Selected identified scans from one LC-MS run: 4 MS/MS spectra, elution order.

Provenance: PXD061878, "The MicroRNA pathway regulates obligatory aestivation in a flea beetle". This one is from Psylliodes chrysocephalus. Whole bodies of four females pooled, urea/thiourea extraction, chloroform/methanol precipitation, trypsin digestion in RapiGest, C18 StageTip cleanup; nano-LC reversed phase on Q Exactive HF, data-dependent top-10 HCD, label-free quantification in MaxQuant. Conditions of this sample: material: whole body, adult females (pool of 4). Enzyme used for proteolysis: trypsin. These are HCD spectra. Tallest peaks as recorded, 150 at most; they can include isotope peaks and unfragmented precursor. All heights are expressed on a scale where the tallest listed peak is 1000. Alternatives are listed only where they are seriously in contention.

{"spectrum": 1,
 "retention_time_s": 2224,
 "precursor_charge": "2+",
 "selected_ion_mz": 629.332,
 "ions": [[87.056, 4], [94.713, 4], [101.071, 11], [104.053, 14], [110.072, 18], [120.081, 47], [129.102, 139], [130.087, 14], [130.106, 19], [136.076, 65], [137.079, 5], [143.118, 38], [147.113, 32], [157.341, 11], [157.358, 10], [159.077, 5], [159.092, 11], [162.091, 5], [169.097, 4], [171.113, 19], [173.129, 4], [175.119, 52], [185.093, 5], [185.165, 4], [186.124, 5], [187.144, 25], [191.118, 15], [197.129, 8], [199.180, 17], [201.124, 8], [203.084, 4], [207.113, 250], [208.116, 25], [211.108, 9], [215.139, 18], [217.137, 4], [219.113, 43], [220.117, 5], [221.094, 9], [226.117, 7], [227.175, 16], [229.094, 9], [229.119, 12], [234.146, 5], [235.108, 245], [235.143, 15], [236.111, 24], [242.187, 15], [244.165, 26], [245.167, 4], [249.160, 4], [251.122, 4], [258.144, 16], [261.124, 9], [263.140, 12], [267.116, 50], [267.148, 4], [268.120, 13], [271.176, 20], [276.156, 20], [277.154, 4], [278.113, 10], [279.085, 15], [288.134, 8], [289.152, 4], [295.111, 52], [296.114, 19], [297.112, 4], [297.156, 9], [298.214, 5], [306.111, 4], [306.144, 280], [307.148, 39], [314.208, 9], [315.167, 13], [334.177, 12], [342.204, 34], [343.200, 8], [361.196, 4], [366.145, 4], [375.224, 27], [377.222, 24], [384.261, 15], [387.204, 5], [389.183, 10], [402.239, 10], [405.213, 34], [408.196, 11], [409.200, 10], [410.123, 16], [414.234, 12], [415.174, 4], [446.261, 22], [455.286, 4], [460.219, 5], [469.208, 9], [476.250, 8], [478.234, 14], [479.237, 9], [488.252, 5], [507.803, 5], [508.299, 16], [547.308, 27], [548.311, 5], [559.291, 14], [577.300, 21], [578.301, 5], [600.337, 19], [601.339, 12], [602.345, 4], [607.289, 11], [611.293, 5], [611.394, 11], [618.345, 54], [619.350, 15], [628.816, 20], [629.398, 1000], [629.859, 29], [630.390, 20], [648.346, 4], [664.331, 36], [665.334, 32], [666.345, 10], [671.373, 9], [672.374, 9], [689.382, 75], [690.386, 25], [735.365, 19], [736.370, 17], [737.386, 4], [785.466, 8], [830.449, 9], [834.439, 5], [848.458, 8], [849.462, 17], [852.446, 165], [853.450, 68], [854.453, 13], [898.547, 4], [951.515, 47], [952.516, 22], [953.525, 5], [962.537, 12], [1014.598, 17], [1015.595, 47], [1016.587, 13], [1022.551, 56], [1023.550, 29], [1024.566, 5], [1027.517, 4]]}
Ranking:
1. SFAVYAATAVEK via the M+1 peak - secure, 99%
Calculated mass: 1255.6449 Da | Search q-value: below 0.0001 | Order not fixed by the main ion series: S1-F2
Identified fragments:
b3 306.144
a2 207.113
b2 235.108
y8 852.446
y1-18 129.102
y7 689.382
y8 13C 853.450
imm(Y) 136.076
y10 1022.551
y6 618.345
y9 951.515
imm(F) 120.081
internal FA 219.113
b3 13C 307.148
internal AV-28 143.118
b4 405.213
y1 147.113
y10 13C 1023.550
y3 375.224
y5 547.308
y7 13C 690.386
a2 13C 208.116
b2 13C 236.111
y4 446.261
y9 13C 952.516
y2 276.156
y6-18 600.337
internal AV 171.113
y1-18 13C 130.106
y2-18 258.144
y6 13C 619.350
internal FA-28 191.118
internal VY-28 235.143
y1-17 130.087
internal AATA 315.167
y8 13C2 854.453
internal VE 229.119
internal AVY 334.177
internal VY 263.140
y6-18 13C 601.339
internal VE-18 211.108
y7-18 671.373
y7-18 13C 672.374
internal ATAV 343.200
b3-18 288.134
internal VE-28 201.124
imm(Y) 13C 137.079
internal FA 13C 220.117
y5 13C 548.311
b4-18 387.204
y9 13C2 953.525
y8-18 834.439
y6-18 13C2 602.345

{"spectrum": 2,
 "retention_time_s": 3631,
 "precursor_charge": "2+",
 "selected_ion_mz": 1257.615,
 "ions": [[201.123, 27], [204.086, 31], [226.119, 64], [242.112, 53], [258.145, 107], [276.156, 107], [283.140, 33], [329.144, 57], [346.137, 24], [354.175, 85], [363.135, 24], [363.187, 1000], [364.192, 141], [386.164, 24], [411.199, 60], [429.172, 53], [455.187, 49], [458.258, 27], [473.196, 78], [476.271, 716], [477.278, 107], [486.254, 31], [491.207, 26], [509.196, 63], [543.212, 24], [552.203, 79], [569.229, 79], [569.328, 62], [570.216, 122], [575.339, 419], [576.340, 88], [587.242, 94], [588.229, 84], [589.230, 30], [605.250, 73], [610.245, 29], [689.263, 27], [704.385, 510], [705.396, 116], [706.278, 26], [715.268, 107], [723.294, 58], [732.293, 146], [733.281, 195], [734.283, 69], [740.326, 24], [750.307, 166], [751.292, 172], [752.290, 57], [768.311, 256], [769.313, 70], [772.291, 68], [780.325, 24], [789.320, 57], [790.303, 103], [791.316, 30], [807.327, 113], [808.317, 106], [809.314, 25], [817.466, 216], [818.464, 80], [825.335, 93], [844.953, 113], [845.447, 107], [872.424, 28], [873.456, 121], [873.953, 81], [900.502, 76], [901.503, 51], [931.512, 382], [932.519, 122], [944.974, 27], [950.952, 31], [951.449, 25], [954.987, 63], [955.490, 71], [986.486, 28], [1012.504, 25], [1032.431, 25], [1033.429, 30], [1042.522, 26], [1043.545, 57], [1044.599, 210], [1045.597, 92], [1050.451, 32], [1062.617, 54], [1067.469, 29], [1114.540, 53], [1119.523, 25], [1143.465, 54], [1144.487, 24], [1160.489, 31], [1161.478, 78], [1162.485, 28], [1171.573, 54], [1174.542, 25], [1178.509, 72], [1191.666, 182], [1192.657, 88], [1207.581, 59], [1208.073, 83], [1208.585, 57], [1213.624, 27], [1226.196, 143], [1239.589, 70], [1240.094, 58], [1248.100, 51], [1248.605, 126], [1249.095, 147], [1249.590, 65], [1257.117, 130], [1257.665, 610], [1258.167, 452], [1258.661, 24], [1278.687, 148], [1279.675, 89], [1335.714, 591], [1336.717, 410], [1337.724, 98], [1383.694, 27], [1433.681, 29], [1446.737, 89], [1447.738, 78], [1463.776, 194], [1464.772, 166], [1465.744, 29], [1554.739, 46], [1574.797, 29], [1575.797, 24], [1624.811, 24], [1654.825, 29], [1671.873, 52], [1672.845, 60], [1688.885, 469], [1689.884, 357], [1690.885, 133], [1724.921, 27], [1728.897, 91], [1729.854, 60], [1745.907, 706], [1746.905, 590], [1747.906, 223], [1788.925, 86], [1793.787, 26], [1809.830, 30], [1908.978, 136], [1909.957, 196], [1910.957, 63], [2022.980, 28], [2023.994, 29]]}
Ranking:
1. GTTSGSNYGPQQGSFLNIEVISEK via the M+1 peak - secure, 99%
Calculated mass: 2512.2082 Da | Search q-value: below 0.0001 | Order not fixed by the main ion series: G1-S6, P10-Q11, E23-K24
Identified fragments:
y3 363.187
y4 476.271
y16 1745.907
y12 1335.714
y16 13C 1746.905
y6 704.385
y15 1688.885
y5 575.339
y12 13C 1336.717
y8 931.512
y15 13C 1689.884
b8 768.311
y16 13C2 1747.906
y7 817.466
y9 1044.599
y13 1463.776
y10 1191.666
b8-17 751.292
y13 13C 1464.772
b8-18 750.307
y11 1278.687
y3 13C 364.192
y17 1908.978
y15 13C2 1690.885
p^2+ 1257.117
p-17^2+ 1248.605
y8 13C 932.519
y16^2+ 873.456
b9-18 807.327
y15^2+ 844.953
y2 276.156
y2-18 258.145
y4 13C 477.278
y15^2+ 13C 845.447
b9-17 808.317
y12 13C2 1337.724
b7-18 587.242
b9 825.335
y9 13C 1045.597
y16-17 1728.897
y13-17 1446.737
y5 13C 576.340
internal PQQ 354.175
b7-17 588.229
y16^2+ 13C 873.953
y7 13C 818.464
b6-18 473.196
b12-17 1161.478
y13-17 13C 1447.738
b7 605.250
b12 1178.509
y17^2+ 13C 955.490
b8 13C 769.313
internal PQ 226.119
y17^2+ 954.987
internal GPQQ 411.199
b8-17 13C 752.290
b4-18 329.144
b3-18 242.112
y15-17 1671.873
p-18^2+ 1248.100
internal GPQ 283.140
b11 1050.451
b12-18 1160.489
b18 1809.830
b7-17 13C 589.230
b11-17 1033.429
y18 13C 2023.994
y14-17 1574.797
b12-17 13C 1162.485
y18 2022.980
internal IS 201.123
y4-18 458.258
b6 491.207
b9-17 13C 809.314
b11-18 1032.431
y14-17 13C 1575.797
internal SGSN 346.137
b5-18 386.164

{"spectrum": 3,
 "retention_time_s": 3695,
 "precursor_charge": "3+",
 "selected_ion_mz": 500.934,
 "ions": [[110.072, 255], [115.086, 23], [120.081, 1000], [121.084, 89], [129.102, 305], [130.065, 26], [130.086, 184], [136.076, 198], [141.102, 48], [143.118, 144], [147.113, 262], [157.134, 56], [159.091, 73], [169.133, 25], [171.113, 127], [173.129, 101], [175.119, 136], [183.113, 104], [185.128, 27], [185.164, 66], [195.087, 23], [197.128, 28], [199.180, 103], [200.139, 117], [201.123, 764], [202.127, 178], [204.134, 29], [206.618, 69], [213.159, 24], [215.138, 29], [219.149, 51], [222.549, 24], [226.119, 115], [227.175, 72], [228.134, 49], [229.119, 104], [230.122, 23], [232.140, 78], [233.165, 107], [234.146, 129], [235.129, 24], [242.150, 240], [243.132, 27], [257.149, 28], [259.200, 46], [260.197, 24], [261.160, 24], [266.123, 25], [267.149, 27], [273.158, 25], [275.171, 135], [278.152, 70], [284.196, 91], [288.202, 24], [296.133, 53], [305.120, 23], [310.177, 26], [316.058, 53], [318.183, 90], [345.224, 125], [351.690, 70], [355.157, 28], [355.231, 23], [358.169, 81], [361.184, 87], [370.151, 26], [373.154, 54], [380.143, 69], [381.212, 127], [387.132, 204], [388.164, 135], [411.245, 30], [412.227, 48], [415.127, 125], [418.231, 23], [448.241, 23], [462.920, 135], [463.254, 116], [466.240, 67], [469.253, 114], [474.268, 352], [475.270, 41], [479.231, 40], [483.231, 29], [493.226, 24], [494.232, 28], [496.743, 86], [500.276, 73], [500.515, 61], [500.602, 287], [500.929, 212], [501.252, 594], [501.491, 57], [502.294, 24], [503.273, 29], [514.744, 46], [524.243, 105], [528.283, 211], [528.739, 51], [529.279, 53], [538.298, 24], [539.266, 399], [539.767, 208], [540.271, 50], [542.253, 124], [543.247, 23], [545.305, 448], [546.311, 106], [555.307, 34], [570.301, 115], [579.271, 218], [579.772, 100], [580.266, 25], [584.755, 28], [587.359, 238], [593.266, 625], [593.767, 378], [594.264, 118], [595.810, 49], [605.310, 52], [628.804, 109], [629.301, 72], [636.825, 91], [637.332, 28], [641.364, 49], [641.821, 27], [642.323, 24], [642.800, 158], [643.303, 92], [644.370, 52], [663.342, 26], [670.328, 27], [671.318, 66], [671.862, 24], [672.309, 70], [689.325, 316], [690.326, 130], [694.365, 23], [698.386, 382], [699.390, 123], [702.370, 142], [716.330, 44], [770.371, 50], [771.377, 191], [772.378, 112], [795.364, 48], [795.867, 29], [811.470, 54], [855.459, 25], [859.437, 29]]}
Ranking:
1. KNDPSFIGIFFSK via the M+1 peak - secure, 99%
Calculated mass: 1498.7820 Da | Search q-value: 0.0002 | Order not fixed by the main ion series: K1-D3, P4-S5
Identified fragments:
imm(F) 120.081
y6 698.386
b6 689.325
y1-18 129.102
p^3+ 500.602
y1 147.113
y4 528.283
y1-17 130.086
b6 13C 690.326
y2 234.146
y3 381.212
b5 542.253
y6 13C 699.390
b2-17 226.119
b5-18 524.243
internal IGI 284.196
internal FIG 318.183
imm(F) 13C 121.084
b3 358.169
b6-18 671.318
y7 811.470
y5 641.364
b8 859.437

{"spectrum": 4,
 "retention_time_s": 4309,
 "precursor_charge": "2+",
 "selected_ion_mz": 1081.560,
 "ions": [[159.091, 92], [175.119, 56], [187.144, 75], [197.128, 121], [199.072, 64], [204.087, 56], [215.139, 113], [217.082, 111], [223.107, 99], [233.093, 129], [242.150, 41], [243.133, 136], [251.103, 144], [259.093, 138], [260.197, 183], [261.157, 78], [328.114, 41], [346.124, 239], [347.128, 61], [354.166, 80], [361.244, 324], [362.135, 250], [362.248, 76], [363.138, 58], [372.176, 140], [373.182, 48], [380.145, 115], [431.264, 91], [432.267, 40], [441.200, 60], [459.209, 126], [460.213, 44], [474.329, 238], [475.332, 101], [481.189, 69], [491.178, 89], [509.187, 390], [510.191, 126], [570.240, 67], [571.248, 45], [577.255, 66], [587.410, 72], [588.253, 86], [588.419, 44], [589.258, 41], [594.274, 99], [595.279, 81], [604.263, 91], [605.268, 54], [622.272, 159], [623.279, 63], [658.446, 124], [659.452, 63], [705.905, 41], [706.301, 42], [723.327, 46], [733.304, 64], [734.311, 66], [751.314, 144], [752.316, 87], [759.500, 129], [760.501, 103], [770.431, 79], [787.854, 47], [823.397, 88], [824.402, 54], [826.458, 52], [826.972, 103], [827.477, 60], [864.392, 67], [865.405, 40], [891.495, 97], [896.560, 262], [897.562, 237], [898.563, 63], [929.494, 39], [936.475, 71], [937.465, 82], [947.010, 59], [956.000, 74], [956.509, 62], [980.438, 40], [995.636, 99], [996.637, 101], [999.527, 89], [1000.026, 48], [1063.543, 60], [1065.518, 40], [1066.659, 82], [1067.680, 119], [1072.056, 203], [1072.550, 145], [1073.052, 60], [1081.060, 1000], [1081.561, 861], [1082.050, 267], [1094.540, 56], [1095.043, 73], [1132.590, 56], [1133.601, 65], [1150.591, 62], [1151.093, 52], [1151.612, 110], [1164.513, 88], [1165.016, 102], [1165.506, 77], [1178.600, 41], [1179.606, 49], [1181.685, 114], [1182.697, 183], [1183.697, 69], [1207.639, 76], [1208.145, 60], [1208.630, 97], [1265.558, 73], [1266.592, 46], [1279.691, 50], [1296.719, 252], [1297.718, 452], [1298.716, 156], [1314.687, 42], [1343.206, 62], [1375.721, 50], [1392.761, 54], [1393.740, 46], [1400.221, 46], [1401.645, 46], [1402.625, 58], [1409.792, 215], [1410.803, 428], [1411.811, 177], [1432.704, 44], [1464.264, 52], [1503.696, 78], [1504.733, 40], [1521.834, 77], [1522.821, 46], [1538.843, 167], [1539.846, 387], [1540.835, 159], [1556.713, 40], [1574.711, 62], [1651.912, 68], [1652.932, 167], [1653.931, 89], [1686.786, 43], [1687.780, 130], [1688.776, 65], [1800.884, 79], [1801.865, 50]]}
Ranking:
1. YSEELELDDAVHTAILTLK via the M+2 peak - secure, 99%
Calculated mass: 2159.0998 Da | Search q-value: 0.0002 | Order not fixed by the main ion series: Y1-S2, L18-K19
Identified fragments:
y12 13C 1297.718
y13 13C 1410.803
b4 509.187
y14 13C 1539.846
y3 361.244
y8 896.560
y12 1296.719
b3-18 362.135
internal SEE 346.124
y4 474.329
y8 13C 897.562
y13 1409.792
p-17^2+ 1072.056
y11 13C 1182.697
y2 260.197
y13 13C2 1411.811
y14 1538.843
b5 622.272
y12 13C2 1298.716
p-17^2+ 13C 1072.550
b2 251.103
b6 751.314
internal EEL 372.176
internal EE 259.093
internal EL 243.133
b15 13C 1687.780
y7 759.500
b2-18 233.093
b4 13C 510.191
internal SEEL 459.209
y6 658.446
internal LT-18 197.128
b3 380.145
y11 1181.685
internal LT 215.139
internal SE 217.082
y7 13C 760.501
y4 13C 475.332
y9 13C 996.637
a5 594.274
a2 223.107
y9 995.636
b5-18 604.263
b4-18 491.178
b6 13C 752.316
y10 1066.659
a5 13C 595.279
internal EEL-18 354.166
y14-17 1521.834
y3 13C 362.248
internal LT-28 187.144
y5 587.410
y11 13C2 1183.697
y15 1651.912
b7 864.392
b6-18 13C 734.311
b15 13C2 1688.776
internal SE-18 199.072
b6-18 733.304
y6 13C 659.452
b5 13C 623.279
y8 13C2 898.563
internal SEE 13C 347.128
p-17^2+ 13C2 1073.052
y17-17^2+ 947.010
b3-18 13C 363.138
y13-17 1392.761
b5-18 13C 605.268
y15^2+ 826.458
y12-17 1279.691
internal EEL 13C 373.182
y5 13C 588.419
internal SEEL 13C 460.213
b15 1686.786
internal SEE-18 328.114